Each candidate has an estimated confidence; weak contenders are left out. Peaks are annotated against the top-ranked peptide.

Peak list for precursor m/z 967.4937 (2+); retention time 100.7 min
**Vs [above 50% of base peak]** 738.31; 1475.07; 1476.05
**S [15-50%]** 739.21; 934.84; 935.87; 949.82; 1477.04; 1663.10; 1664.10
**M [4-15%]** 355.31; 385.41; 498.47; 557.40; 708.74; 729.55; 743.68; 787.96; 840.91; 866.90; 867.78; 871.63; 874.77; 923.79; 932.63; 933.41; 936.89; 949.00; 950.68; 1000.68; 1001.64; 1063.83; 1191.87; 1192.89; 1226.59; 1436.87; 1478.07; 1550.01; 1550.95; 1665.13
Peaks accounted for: 385.41 is y3+; 498.47 is y4+; 557.40 is b5+; 708.74 is y6+; 738.31 is y13++; 743.68 is b7+; 871.63 is b8+; 934.84 is y8+; 935.87 is y8+ 13C; 1000.68 is b9+; 1001.64 is b9+ 13C; 1063.83 is y9+; 1191.87 is y10+; 1192.89 is y10+ 13C; 1226.59 is b11+; 1436.87 is b13+; 1475.07 is y13+; 1476.05 is y13+ 13C; 1550.01 is b14+; 1550.95 is b14+ 13C; 1663.10 is b15+; 1664.10 is b15+ 13C
Peptide call: GE(me)C(cam)VPGEQEPEPILIPR
P(correct): 85%
Mods: methylation on E2 and carbamidomethylation on C3
Elemental formula: C84H136N22O28S
Share of listed intensity explained: 71%
Bonds covered: 9 of 16
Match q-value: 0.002
Source protein: Protein AMBP (AMBP, P02760)
Precursor neutral mass: 1932.973 Da

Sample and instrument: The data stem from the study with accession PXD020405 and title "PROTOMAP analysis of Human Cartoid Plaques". The material is from Homo sapiens. Recorded for this sample: material: carotid atherosclerotic plaque tissue; clinical group: carotid atherosclerosis; method: SDS-PAGE in-gel tryptic digest, label-free LC-MS/MS; fraction: gel band 10. Cleaved with trypsin. For these spectra the fragmentation method was CID. Low-resolution MS/MS; allow 0.5 m/z on fragment masses.